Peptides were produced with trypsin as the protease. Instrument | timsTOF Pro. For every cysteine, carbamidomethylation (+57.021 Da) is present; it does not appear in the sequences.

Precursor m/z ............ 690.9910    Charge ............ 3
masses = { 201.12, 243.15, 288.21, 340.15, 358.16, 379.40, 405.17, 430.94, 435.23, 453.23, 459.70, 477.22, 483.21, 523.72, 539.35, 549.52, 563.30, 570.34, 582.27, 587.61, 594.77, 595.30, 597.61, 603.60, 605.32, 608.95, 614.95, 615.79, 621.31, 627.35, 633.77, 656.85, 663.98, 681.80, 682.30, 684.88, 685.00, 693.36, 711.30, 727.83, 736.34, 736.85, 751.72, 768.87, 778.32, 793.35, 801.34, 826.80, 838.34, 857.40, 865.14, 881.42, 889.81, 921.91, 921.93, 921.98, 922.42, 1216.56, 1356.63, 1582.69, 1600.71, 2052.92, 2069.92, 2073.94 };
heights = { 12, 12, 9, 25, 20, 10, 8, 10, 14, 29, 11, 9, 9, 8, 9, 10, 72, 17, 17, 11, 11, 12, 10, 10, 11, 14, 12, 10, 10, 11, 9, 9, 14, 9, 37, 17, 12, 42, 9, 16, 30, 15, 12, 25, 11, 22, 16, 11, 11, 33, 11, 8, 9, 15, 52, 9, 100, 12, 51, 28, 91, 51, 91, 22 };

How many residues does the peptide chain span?
It contains 17 residues.

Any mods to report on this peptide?
Yes. What should be reported: oxidation on M11 and oxidation on M15.

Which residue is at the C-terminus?
Residue: arginine (R).

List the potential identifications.
  EVELEDKFENM[Oxidation]GAQM[Oxidation]LR, probability 99%

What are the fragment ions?
1600.71 = y13, 563.30 = y4, 921.93 = y15++, 1356.63 = y11, 682.30 = b11-NH3++, 857.40 = y14++, 736.34 = y12++, 453.23 = b4-H2O, 1582.69 = y13-H2O, 340.15 = b3-H2O, 358.16 = b3, 582.27 = b5-H2O, 727.83 = y12-NH3++, 435.23 = y3, 614.95 = y15+++, 201.12 = a2, 627.35 = y6-CH4SO, 681.80 = b11-H2O++, 288.21 = y2